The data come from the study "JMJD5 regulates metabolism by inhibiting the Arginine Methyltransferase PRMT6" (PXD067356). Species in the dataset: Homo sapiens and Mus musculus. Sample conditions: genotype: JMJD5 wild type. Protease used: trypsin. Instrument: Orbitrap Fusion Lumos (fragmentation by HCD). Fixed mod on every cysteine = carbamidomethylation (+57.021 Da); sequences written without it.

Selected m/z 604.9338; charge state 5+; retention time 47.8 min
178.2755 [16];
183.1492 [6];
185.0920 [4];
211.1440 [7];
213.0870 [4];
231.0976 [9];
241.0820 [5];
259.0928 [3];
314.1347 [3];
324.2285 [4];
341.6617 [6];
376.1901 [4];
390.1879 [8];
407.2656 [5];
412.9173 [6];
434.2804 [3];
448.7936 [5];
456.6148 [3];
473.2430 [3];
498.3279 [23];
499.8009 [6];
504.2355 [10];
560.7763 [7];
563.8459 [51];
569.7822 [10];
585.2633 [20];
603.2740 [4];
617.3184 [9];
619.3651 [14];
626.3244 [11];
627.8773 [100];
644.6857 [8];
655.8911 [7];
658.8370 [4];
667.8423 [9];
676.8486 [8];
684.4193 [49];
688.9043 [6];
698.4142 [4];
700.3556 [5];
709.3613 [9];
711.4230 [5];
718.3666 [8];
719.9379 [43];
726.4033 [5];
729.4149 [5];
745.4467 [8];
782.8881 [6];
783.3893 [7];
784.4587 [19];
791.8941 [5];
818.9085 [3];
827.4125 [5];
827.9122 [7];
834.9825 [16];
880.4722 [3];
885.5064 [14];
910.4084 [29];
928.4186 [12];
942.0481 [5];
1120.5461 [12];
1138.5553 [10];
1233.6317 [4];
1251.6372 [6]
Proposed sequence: EETSRPPMPLITTEALQMVQLRPVRK
Conf.: very strong, 99%
Runners-up: none found
Modifications: none
Molecular formula: C131H226N38O39S2
Calculated monoisotopic mass: 3019.6311 Da
Mass error: +0.5 ppm
Intensity explained: 84%
Bonds covered: 13 of 25
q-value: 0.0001
Protein: NHS-like protein 1 (NHSL1, Q5SYE7)
Precursor neutral mass: 3019.633 Da
Stretches of unproven order: T3-R5, P6-M8, P9-L10, Q20-K26
Identified fragments:
ion	m/z
y7++	448.79
y8++	498.33
y9++	563.85
y10++	627.88
y11++	684.42
y11+++	456.61
y12++	719.94
y13++	784.46
y14++	834.98
y15++	885.51
y16++	942.05
y18+++	698.41
b2	259.09
b5	603.27
b8	928.42
b10	1138.56
b10++	569.78
b11	1251.64
b11++	626.32
b12++	676.85
b14++	791.89
b15++	827.41
y10-NH3++	619.37
y12-NH3++	711.42
b2-H2O	241.08
b5-H2O	585.26
b6-H2O++	341.66
b7-H2O++	390.19
b8-H2O	910.41
b9-H2O++	504.24
b10-H2O	1120.55
b10-H2O++	560.78
b11-H2O	1233.63
b11-H2O++	617.32
b12-H2O++	667.84
b13-H2O++	718.37
b14-H2O++	782.89
a2	231.10
int(PL-CO)	183.15
int(PL)	211.14
int(PLI)	324.23
b14-H2O++ isotope	783.39
b15++ isotope	827.91